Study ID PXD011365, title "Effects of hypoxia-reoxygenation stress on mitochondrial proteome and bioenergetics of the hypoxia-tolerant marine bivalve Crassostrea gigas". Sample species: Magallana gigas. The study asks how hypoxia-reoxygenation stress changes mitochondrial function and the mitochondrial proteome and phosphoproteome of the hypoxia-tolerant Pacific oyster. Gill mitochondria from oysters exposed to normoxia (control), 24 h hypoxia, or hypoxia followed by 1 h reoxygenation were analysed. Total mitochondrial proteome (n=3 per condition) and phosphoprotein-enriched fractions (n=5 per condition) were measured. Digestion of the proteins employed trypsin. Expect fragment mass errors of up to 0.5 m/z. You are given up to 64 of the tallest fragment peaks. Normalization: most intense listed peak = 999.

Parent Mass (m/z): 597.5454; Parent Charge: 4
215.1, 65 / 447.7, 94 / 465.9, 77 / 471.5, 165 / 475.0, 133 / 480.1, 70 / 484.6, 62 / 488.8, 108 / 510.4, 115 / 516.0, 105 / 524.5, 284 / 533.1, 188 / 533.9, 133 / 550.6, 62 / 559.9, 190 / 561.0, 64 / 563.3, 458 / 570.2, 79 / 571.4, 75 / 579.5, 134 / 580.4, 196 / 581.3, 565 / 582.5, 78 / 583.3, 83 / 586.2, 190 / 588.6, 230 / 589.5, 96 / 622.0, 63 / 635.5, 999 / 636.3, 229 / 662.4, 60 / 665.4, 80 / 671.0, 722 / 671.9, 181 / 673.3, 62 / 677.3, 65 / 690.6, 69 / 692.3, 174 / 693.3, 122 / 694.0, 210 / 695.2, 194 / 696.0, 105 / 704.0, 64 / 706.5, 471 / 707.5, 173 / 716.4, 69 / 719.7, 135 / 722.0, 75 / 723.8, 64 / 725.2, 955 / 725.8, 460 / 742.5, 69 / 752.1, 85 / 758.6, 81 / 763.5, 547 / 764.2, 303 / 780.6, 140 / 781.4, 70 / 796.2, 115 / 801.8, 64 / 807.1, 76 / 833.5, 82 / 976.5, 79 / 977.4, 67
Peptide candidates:
- VDVDHPLSLAAGFPHFASGYMR, probable
Precursor mass error: -0.1 ppm | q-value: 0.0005 | Neutral mass: 2386.152 Da | Residues whose order the peaks leave open: V1-D2, D4-L9, F13-R22
Fragment matches: y11^2 (635.5), y12^2 (671.0), y12^3 (447.7), y13^2 (706.5), y13^3 (471.5), y19^3 (692.3), y20^3 (725.2), b2 (215.1), b9 (976.5), b9^2 (488.8), b10^2 (524.5), b11^2 (559.9), b12^2 (588.6), b12-H2O^2 (579.5)